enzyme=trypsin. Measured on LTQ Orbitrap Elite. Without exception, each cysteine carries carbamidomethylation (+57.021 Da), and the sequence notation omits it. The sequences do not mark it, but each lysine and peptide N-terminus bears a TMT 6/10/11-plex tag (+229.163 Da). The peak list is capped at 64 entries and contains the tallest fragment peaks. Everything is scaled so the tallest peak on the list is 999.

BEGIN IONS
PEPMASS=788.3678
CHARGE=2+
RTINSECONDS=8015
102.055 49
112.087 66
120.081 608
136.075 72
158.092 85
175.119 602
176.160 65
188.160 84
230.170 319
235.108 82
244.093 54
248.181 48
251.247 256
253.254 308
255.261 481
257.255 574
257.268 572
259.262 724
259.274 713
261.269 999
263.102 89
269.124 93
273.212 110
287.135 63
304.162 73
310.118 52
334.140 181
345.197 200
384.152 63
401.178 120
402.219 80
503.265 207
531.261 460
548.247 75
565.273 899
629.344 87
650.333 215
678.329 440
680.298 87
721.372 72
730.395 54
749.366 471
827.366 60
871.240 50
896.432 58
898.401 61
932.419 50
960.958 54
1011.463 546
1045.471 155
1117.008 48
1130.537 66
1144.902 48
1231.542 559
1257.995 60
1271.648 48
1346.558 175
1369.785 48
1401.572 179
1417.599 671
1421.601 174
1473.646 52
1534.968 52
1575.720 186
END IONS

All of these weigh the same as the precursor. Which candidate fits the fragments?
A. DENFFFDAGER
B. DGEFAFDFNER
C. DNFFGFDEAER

Choose B, DGEFAFDFNER.

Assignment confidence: near certain
Matched peaks:
- 102.055: immonium E
- 112.087: immonium R-17
- 120.081: immonium F
- 158.092: y1-17
- 175.119: y1
- 230.170: tag ion
- 235.108: int(FD-28)
- 244.093: int(NE)
- 263.102: int(FD)
- 287.135: y2-17
- 304.162: y2
- 334.140: int(GEF)
- 345.197: b1
- 401.178: y3-17
- 402.219: b2
- 503.265: a3
- 531.261: b3
- 548.247: y4-17
- 565.273: y4
- 650.333: a4
- 678.329: b4
- 680.298: y5
- 721.372: a5
- 749.366: b5
- 827.366: y6
- 896.432: b6
- 898.401: y7
- 1011.463: b7
- 1045.471: y8
- 1231.542: y10
- 1575.720: precursor